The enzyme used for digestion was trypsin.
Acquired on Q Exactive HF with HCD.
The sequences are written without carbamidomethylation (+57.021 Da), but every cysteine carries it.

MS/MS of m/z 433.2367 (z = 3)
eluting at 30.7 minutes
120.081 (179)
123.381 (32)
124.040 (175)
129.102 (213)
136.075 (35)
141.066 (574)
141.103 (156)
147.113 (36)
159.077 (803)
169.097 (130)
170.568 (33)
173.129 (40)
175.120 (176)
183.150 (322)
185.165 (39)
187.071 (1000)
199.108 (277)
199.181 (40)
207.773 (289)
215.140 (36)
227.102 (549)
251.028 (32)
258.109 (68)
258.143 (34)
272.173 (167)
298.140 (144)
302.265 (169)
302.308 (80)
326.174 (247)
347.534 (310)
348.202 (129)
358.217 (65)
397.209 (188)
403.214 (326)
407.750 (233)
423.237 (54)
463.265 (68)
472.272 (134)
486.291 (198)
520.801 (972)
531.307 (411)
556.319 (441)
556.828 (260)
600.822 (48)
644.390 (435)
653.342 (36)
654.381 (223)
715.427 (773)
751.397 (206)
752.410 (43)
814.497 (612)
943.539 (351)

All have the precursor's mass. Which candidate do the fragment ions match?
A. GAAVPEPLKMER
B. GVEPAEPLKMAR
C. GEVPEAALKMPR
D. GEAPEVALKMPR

Candidate D: GEAPEVALKMPR.

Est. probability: 99%
Peak labels:
* 141.103 = int. AP-CO
* 159.077 = a(2)
* 169.097 = int. AP
* 175.120 = y(1)
* 187.071 = b(2)
* 199.108 = int. PE-CO
* 227.102 = int. PE
* 258.109 = b(3)
* 272.173 = y(2)
* 298.140 = int. EAP
* 326.174 = int. PEV
* 347.534 = y(9)+++
* 358.217 = y(6)++
* 397.209 = int. APEV
* 403.214 = y(3)
* 407.750 = y(7)++
* 463.265 = y(8)-H2O++
* 472.272 = y(8)++
* 520.801 = y(9)++
* 531.307 = y(4)
* 556.319 = y(10)++
* 644.390 = y(5)
* 715.427 = y(6)
* 814.497 = y(7)
* 943.539 = y(8)